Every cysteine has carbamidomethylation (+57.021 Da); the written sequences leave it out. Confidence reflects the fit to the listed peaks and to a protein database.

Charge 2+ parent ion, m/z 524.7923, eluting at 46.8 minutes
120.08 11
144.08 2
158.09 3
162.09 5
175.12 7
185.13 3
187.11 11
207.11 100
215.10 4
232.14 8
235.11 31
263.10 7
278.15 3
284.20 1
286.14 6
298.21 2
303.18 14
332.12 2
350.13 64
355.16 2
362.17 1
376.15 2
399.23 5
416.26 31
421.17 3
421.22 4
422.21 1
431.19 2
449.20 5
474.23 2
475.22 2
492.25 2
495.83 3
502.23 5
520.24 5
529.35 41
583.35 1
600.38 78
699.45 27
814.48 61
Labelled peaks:
175.12	y1 +R
232.14	y2 +G
303.18	y3 +A
416.26	y4 +I
529.35	y5 +I
600.38	y6 +A
699.45	y7 +V
814.48	y8 +D
235.11	b2 +SF
350.13	b3 +D
449.20	b4 +V
520.24	b5 +A
158.09	y1-NH3
583.35	y6-NH3
332.12	b3-H2O
431.19	b4-H2O
502.23	b5-H2O
207.11	a2
492.25	a5
185.13	AI internal
263.10	FD internal
284.20	VAI internal
298.21	AII internal
362.17	FDV internal
120.08	Imm-F
Peptide candidates:
* SFDVAIIAGR	firm
Calculated monoisotopic mass: 1047.5713 Da
Mass error: -1.2 ppm
Explained intensity: 90%
Bond coverage: 8 of 9
Protein: Bcl-2-like protein 15 (BCL2L15, Q5TBC7)
Organism: Homo sapiens
Precursor neutral mass: 1047.570 Da
Order not fixed by the main ion series: S1-F2

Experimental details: The sample derives from Homo sapiens. Ion dissociation was performed by HCD.